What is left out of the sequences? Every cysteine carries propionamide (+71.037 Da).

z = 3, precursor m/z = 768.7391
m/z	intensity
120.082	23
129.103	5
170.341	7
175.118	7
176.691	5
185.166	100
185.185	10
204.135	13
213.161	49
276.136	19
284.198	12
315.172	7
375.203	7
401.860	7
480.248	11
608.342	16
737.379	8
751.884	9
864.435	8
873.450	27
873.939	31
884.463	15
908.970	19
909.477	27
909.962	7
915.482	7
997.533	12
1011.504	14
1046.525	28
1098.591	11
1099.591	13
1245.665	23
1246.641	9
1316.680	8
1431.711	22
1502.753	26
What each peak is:
m/z 204.14: y2
m/z 480.25: y4
m/z 608.34: y5
m/z 737.38: y6
m/z 884.46: y7
m/z 997.53: y8
m/z 1098.59: y9
m/z 1245.67: y10
m/z 1316.68: y11
m/z 1431.71: y12
m/z 1502.75: y13
m/z 751.88: y13^2
m/z 873.45: y16^2
m/z 908.97: y17^2
m/z 1046.53: y20^2
m/z 213.16: b2
m/z 284.20: b3
m/z 129.10: y1-18
m/z 315.17: y3-18
m/z 864.44: y16-18^2
m/z 185.17: a2
m/z 276.14: AGF internal
m/z 120.08: immonium F
m/z 909.48: y17^2 13C
m/z 1099.59: y9 13C
Proposed peptide: VIAGFAGSVADAFTLFEKFEGK
Probability correct: 90%
Alternatives: VLAGFAGSVADAFTLFEKFEGK [5%]
The sequence fits with Ile and with Leu.
PTMs: none
Precursor mass error: +5.1 ppm
Explained intensity: 82%
Bond coverage: 15 of 21
Order not fixed by the main ion series: V1-I2, G4-F5, G7-V9, F19-E20, G21-K22

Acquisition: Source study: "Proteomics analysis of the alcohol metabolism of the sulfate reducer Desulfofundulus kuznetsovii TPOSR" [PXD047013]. This one is from Desulfofundulus sp. TPOSR. Cell pellets sonicated in Tris-HCl, reduced (DTT), denatured (urea), alkylated (acrylamide), protein aggregation capture on magnetic beads, trypsin digestion, C8 cleanup; nanoLC C18 50 min gradient, Orbitrap Exploris 480 MS/MS, label-free quantification. Proteins were digested with trypsin. Setup: Orbitrap Exploris 480, HCD.